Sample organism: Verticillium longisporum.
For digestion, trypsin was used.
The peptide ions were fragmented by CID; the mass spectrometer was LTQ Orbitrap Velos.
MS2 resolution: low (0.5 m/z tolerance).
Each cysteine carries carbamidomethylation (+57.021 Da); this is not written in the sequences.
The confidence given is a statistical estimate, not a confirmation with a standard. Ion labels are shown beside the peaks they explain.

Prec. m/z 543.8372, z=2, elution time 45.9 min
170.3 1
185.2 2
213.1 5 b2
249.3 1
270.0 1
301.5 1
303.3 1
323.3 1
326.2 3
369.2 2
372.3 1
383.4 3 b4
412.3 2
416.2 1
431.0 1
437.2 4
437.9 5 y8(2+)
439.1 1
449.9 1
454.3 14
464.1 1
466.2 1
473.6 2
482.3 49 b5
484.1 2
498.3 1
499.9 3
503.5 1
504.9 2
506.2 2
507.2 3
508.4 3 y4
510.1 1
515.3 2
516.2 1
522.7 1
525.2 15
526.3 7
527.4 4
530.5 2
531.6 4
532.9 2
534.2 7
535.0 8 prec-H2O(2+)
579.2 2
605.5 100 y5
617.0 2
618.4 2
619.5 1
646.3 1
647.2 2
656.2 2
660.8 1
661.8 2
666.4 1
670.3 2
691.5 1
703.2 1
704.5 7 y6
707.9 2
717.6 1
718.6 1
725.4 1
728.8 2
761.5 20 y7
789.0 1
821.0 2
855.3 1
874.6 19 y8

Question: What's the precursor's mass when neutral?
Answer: 1085.660 Da, the result of (m/z minus 1.00728) times 2.

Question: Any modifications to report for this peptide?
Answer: None to report.

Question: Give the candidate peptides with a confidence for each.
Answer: VLLGVPLYGR - 99%